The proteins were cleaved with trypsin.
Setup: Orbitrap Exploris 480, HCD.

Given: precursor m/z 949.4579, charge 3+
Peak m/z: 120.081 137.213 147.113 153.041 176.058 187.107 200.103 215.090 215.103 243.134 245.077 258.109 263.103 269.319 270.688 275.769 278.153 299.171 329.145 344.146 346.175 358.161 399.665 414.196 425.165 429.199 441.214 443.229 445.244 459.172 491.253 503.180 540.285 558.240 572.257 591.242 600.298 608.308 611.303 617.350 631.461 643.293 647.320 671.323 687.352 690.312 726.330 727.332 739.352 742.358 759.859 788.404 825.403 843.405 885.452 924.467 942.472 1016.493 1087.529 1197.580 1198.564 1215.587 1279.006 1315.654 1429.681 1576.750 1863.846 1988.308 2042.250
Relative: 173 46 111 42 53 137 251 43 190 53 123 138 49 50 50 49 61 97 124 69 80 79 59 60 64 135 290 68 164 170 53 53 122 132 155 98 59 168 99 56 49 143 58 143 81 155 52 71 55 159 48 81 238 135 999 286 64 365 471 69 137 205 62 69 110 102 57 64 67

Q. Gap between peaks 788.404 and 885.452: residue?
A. gap=97.048; residue=proline (P); residue mass=97.053

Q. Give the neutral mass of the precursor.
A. M = (m/z − 1.00728) × 3 = 2845.352 Da.

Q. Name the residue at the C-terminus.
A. K, lysine.

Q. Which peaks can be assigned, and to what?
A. 147.113: y1+; 278.153: y2+; 441.214: y3+; 540.285: y4+; 687.352: y5+; 788.404: y6+; 885.452: y7+; 443.229: y7++; 1016.493: y8+; 1087.529: y9+; 1215.587: y10+; 1429.681: y12+; 1576.750: y13+; 215.103: b2+; 429.199: b4+; 558.240: b5+; 671.323: b6+; 742.358: b7+; 843.405: b8+; 942.472: b9+; 1197.580: y10-H2O+; 1198.564: y10-NH3+; 825.403: b8-H2O+; 924.467: b9-H2O+; 187.107: a2+; 200.103: AQ internal; 243.134: EL internal; 245.077: DE internal; 258.109: QE internal; 263.103: FD internal; 299.171: VAQ internal; 329.145: AQE internal; 344.146: VDE internal; 346.175: PTF internal; 358.161: DEL internal; 414.196: DVQA internal; 445.244: PTFV internal; 459.172: DVDE internal; 608.308: PTFVY internal; 120.081: immonium F

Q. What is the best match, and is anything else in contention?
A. VDVDELATVAQEFDVQAMPTFVYMK [near certain]

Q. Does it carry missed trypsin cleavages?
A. There are none.

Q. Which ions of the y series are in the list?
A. y1, y2, y3, y4, y5, y6, y7, y8, y9, y10, y12 and y13.

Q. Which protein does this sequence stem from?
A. Thioredoxin H-type 1 (THL-1, P68177, Brassica napus), residues 70 to 94.